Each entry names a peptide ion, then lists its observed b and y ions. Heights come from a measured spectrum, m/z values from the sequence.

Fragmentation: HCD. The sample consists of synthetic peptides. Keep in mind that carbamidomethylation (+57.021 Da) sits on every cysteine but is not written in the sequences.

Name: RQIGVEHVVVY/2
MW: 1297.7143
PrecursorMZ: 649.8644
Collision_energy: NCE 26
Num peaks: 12
182.081 1 y1
281.150 4 y2
380.218 1 y3
410.725 52 b7++
460.259 80 b8++
509.793 100 b9++
554.341 2 b5
559.327 49 b10++
683.383 6 b6
820.442 6 b7
919.511 5 b8
1018.579 2 b9

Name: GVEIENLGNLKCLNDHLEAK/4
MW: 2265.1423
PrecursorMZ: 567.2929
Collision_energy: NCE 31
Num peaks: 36
147.113 15 y1
157.097 84 b2
218.150 38 y2
286.140 33 b3
299.171 5 y5++
347.193 11 y3
356.685 2 y6++
399.224 2 b4
413.706 4 y7++
460.277 10 y4
485.586 2 y12+++
504.593 19 y13+++
528.266 1 b5
542.287 16 y14+++
550.264 10 y9++
580.302 18 y15+++
597.336 21 y5
614.311 19 y10++
623.316 19 y16+++
661.011 10 y17+++
670.853 11 y11++
704.025 2 y18+++
707.353 1 b19+++
712.362 8 y6
727.875 11 y12++
756.385 100 y13++
812.415 2 b8
812.927 30 y14++
826.405 22 y7
869.949 47 y15++
926.458 13 b9
934.470 47 y16++
939.489 9 y8
991.012 1 y17++
1099.520 20 y9
1227.615 5 y10

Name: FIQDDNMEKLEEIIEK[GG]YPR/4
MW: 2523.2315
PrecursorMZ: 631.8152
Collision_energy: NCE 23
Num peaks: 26
175.119 1 y1
261.160 24 b2
272.172 7 y2
339.190 3 y4++
389.218 4 b3
403.711 4 y5++
435.235 9 y3
460.253 10 y6++
516.795 2 y7++
581.317 2 y8++
635.996 2 y14+++
674.338 2 y15+++
677.373 11 y4
682.314 2 b11++
697.342 2 b16+++
712.681 16 y16+++
746.835 16 b12++
755.367 100 y17+++
766.428 1 y11++
793.062 7 y18+++
803.377 8 b13++
806.416 19 y5
830.949 1 y12++
859.919 1 b14++
919.500 6 y6
1492.662 1 b12

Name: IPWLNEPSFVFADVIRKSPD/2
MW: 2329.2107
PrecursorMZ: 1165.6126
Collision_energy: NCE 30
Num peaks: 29
211.144 32 b2
231.098 12 y2
318.130 5 y3
397.223 98 b3
446.225 5 y4
510.307 29 b4
602.326 16 y5
624.350 20 b5
715.410 7 y6
753.393 73 b6
789.420 12 y14++
814.478 38 y7
910.963 4 y16++
929.505 12 y8
967.505 12 y17++
1000.542 16 y9
1007.051 12 b17++
1050.568 20 b18++
1060.544 14 y18++
1109.071 59 y19++
1147.611 30 y10
1183.615 5 b10
1246.679 14 y11
1393.747 5 y12
1480.779 7 y13
1516.747 5 b13
1577.832 100 y14
1706.875 12 y15
1820.918 14 y16

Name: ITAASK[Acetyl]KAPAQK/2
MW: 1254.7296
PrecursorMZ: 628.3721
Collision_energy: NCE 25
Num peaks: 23
147.113 42 y1
215.139 19 b2
275.171 17 y2
286.176 13 b3
357.213 7 b4
443.261 96 y4
450.269 7 y8++
485.788 31 y9++
491.290 4 b10++
514.298 48 y5
521.306 100 y10++
555.319 18 b11++
571.830 77 y11++
614.351 18 b6
642.393 34 y6
742.446 19 b7
812.499 25 y7
813.483 80 b8
899.531 42 y8
970.568 27 y9
981.573 17 b10
1041.605 31 y10
1109.631 26 b11

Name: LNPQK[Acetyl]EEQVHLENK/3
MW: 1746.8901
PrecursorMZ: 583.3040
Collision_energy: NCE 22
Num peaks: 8
228.134 18 b2
261.156 1 y2
563.280 2 y9++
648.333 3 y10++
712.362 1 y11++
752.394 2 b6
760.889 100 y12++
817.910 3 y13++

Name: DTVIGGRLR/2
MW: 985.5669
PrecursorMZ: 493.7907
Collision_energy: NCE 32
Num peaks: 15
175.119 49 y1
217.082 46 b2
279.677 3 y5++
288.203 5 y2
316.150 13 b3
336.219 16 y6++
385.753 23 y7++
429.234 2 b4
436.277 100 y8++
501.326 3 y4
558.347 39 y5
671.431 34 y6
699.378 7 b7
770.500 10 y7
812.462 4 b8

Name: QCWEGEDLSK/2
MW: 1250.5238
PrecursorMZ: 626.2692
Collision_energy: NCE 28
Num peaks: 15
147.113 11 y1
234.145 29 y2
289.096 26 b2
347.229 17 y3
462.256 18 y4
475.176 3 b3
482.225 13 y8++
562.240 7 y9++
591.298 8 y5
604.218 1 b4
648.320 100 y6
777.362 57 y7
905.309 1 b7
963.442 67 y8
1123.472 7 y9

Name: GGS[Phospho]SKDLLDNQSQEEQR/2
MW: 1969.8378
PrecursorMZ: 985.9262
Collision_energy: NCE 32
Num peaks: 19
175.119 13 y1
303.178 22 y2
432.220 18 y3
561.263 19 y4
612.203 8 b6
689.321 12 y5
725.287 11 b7
776.353 39 y6
801.890 19 y13++
838.371 4 b8
845.406 49 y14++
904.412 24 y7
928.905 26 y15++
953.398 6 b9
1018.455 86 y8
1133.482 100 y9
1246.566 62 y10
1359.650 37 y11
1474.677 44 y12

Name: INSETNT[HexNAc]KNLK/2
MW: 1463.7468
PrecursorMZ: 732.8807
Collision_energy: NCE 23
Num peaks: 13
147.113 23 y1
228.134 53 b2
260.197 10 y2
315.166 16 b3
374.240 9 y3
502.335 6 y4
619.317 100 y9++
676.339 56 y10++
920.505 9 y6
1021.552 34 y7
1150.595 9 y8
1237.627 57 y9
1318.649 6 b10

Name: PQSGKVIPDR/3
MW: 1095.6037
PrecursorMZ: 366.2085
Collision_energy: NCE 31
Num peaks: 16
175.119 36 y1
194.103 8 y3++
226.119 16 b2
249.637 2 b5++
290.146 2 y2
299.171 6 b6++
313.151 5 b3
355.713 3 b7++
370.172 14 b4
387.199 100 y3
436.253 2 y8++
498.267 14 b5
500.283 22 y4
597.336 6 b6
599.351 9 y5
784.468 1 y7